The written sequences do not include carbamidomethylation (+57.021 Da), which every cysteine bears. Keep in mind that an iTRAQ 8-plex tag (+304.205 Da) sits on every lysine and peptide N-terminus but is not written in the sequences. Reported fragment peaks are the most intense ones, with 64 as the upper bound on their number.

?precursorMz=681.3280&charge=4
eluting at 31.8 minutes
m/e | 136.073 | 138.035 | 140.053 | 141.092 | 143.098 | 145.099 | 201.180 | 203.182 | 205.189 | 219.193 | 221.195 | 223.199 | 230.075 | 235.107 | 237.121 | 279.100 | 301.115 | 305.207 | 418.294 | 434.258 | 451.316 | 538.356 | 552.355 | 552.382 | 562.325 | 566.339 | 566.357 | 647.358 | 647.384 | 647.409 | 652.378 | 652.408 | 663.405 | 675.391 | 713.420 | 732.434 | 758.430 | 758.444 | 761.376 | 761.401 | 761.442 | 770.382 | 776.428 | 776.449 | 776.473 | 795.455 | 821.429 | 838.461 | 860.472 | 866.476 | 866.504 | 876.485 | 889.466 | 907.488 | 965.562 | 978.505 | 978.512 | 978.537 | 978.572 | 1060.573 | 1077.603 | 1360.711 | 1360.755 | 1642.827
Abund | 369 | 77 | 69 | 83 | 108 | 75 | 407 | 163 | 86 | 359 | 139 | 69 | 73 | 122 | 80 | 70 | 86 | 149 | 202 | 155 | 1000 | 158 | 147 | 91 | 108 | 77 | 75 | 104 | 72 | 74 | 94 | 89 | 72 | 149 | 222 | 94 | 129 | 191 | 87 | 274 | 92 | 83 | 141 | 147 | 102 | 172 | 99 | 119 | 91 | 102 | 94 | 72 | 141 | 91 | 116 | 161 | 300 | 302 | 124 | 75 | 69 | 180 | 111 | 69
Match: INDNVEAPYSYM[+15.9949]EYFDK
Probability correct: 0.99
Alternatives: none in contention
PTMs: oxidation on M12 | Elemental formula: C109[13C]14H180N26[15N]2O39S | Protein match: Bet v I/Major latex protein domain-containing protein (Ahy_A08g040489, A0A445BZQ8) | Protein positions: 125-141 | Protein's organism: Arachis hypogaea | Measured neutral mass: 2721.283 Da
What each peak is: 451.316 is y1; 136.073 is imm. Y; 761.401 is b4; 713.420 is y3; 418.294 is b1; 647.358 is b3; 860.472 is b5; 566.339 is y2; 1060.573 is b7; 876.485 is y4

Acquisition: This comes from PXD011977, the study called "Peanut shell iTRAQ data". The specimen is from Arachis hypogaea. Sample conditions: run type: fraction series; material: shell; extract: high-pH reversed-phase peptide fraction; itraq channels: mixed treatment conditions. The peptides result from digestion with trypsin. Mass spectrometer used: TripleTOF 5600.